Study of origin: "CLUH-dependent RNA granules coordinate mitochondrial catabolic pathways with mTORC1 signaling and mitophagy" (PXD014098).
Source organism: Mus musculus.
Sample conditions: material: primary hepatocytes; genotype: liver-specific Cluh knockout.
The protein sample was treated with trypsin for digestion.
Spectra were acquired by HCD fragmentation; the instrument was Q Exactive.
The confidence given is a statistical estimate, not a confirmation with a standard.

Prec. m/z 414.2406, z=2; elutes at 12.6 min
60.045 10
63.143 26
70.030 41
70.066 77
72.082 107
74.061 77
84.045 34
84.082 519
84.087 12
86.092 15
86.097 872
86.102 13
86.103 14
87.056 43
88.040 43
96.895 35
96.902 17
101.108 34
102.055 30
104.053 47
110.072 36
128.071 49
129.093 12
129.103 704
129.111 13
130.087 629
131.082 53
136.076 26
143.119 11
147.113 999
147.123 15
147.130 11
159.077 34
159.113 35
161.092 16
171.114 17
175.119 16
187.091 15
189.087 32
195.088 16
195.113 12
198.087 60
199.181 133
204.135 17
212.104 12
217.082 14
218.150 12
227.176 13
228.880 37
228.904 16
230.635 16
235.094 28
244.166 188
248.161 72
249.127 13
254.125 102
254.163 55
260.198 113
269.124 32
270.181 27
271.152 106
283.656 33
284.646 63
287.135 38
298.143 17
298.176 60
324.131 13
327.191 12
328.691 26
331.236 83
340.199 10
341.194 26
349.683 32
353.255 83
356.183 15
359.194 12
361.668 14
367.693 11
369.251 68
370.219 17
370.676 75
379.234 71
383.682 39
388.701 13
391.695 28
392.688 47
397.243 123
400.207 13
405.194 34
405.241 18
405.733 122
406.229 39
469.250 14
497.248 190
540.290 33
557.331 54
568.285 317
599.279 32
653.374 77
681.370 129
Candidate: NRPEALK
Chance of being right: 75%
Observed mass: 826.467 Da
Marked peaks: 147.113 is y(1), 260.198 is y(2), 331.236 is y(3), 557.331 is y(5), 271.152 is b(2), 497.248 is b(4), 249.127 is b(4)²⁺, 568.285 is b(5), 284.646 is b(5)²⁺, 681.370 is b(6), 129.103 is y(1)-H2O, 130.087 is y(1)-NH3, 254.125 is b(2)-NH3, 87.056 is a(1), 469.250 is a(4), 540.290 is a(5), 653.374 is a(6), 405.733 is precursor-NH3²⁺, 254.163 is RP internal, 298.143 is PEA internal, 70.066 is immonium P, 84.045 is immonium E-H2O, 84.082 is immonium K-NH3, 86.097 is immonium L/I, 101.108 is immonium K, 102.055 is immonium E